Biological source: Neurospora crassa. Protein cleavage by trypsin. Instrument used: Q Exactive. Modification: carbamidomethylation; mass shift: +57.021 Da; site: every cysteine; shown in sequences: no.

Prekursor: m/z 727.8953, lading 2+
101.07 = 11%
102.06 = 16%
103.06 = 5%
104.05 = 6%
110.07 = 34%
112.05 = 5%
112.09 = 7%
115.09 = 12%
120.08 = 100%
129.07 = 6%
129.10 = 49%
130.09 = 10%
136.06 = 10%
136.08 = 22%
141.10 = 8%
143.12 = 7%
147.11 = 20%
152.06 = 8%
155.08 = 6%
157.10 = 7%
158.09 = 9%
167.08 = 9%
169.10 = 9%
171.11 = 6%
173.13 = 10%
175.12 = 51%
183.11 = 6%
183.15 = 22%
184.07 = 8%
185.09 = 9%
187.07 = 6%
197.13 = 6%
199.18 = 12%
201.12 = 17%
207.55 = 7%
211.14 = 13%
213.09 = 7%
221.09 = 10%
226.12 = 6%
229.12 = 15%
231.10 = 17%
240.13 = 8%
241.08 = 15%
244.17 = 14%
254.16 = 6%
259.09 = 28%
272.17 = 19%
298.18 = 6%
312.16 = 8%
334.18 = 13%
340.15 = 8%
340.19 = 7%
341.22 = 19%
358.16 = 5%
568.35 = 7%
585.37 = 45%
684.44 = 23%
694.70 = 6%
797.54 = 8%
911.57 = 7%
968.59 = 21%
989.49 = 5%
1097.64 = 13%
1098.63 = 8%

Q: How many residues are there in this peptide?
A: A total of 13 residues.

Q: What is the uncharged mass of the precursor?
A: M = (m/z − 1.00728) × 2 = 1453.776 Da.

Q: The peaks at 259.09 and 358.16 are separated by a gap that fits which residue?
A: The spacing comes out at 99.07. That corresponds to valine (V), residue mass 99.07.

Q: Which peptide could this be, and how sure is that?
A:
* EEVEGNIVPSLIR (99%)

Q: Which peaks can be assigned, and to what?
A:
175.12 y(1)
585.37 y(5)
259.09 b(2)
684.44 y(6)
968.59 y(9)
231.10 a(2)
102.06 a(1)
241.08 b(2)-H2O
1097.64 y(10)
158.09 y(1)-NH3
340.15 b(3)-H2O
112.09 Imm-R-NH3
568.35 y(5)-NH3
911.57 y(8)
298.18 int(PSL)
358.16 b(3)

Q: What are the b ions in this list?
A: b2 and b3.